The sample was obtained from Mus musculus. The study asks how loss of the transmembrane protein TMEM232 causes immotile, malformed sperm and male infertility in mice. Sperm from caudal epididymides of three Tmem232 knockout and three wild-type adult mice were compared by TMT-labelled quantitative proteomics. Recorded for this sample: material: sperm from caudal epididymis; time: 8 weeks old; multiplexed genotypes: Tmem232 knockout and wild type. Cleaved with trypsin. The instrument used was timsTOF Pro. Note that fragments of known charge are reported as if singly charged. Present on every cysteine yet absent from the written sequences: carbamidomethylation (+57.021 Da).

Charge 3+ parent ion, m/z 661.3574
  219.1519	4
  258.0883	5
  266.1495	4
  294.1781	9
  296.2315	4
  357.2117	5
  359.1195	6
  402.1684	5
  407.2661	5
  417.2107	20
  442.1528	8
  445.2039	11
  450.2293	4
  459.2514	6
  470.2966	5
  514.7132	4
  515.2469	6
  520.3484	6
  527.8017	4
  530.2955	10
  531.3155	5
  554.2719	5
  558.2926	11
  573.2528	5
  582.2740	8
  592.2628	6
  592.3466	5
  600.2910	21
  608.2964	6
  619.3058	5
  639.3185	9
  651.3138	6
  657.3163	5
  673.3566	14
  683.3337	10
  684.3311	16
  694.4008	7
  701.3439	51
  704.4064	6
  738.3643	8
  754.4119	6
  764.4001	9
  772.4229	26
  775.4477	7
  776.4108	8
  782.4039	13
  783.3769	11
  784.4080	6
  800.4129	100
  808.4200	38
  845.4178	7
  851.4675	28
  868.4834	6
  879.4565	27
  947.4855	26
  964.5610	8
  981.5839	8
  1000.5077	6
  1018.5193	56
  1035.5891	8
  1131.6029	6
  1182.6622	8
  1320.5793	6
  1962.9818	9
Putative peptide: KLDQDTVFALAN[-17.0265]YILFK
Estimated probability: 70%
Runners-up: none
Measured neutral mass: 1981.050 Da
Peak assignments: 294.1781 = y2 | 357.2117 = b3 | 359.1195 = internal DQD | 407.2661 = y3 | 520.3484 = y4 | 600.2910 = b5 | 683.3337 = b6-H2O | 684.3311 = b6-NH3 | 701.3439 = b6 | 772.4229 = a7 | 782.4039 = b7-H2O | 783.3769 = b7-NH3 | 800.4129 = b7 | 851.4675 = y7 | 947.4855 = b8 | 964.5610 = y8 | 1000.5077 = b9-H2O | 1018.5193 = b9 | 1035.5891 = y9 | 1131.6029 = b10 | 1182.6622 = y10